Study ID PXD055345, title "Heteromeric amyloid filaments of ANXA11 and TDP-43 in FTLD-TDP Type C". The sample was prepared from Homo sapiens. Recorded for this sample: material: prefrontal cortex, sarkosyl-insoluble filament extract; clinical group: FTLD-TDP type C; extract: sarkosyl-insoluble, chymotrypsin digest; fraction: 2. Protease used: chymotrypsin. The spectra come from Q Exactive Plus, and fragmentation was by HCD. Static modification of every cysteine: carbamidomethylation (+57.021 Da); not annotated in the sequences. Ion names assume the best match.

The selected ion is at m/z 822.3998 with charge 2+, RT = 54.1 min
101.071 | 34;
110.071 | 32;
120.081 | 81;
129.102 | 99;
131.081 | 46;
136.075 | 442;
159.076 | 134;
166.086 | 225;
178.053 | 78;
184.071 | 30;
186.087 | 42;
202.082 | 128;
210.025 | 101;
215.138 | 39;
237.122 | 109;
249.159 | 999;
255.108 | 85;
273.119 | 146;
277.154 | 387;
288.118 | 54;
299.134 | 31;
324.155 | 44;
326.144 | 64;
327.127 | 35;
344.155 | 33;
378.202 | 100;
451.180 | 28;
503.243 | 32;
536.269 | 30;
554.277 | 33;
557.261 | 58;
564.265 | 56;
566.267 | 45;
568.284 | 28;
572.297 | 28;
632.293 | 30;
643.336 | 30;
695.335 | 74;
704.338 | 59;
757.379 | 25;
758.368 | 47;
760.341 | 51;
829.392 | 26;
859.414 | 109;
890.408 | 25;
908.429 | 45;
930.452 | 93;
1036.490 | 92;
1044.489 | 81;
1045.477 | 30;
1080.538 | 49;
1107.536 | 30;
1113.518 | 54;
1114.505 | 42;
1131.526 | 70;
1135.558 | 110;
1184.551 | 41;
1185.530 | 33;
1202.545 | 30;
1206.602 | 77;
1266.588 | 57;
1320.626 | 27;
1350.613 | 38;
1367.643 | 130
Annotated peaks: 166.086 y_1 +F; 237.122 y_2 +A; 324.155 y_3 +S; 1080.538 y_10; 1266.588 y_12 +GE; 1367.643 y_13 +T; 277.154 b_2 +YI; 378.202 b_3 +T; 564.265 b_5 +GE; 908.429 b_8 +SKE; 1036.490 b_9 +Q; 1135.558 b_10 +V; 568.284 b_10^2; 1206.602 b_11 +A; 1320.626 b_12 +N; 704.338 b_13^2 +S; 1350.613 y_13-NH3; 695.335 b_13-H2O^2; 249.159 a_2; 536.269 a_5; 131.081 internal-TG-CO; 159.076 internal-TG; 184.071 internal-NS-H2O; 186.087 internal-AN; 202.082 internal-NS; 215.138 internal-IT; 255.108 internal-ANS-H2O; 273.119 internal-ANS; 288.118 internal-TGE; 344.155 internal-ANSA; 101.071 imm Q; 120.081 imm F; 136.075 imm Y
Best hit: YITGESKEQVANSAF (about even, 50%) / YITGETKDQVANSAF (about even, 50%)
Measured neutral mass: 1642.785 Da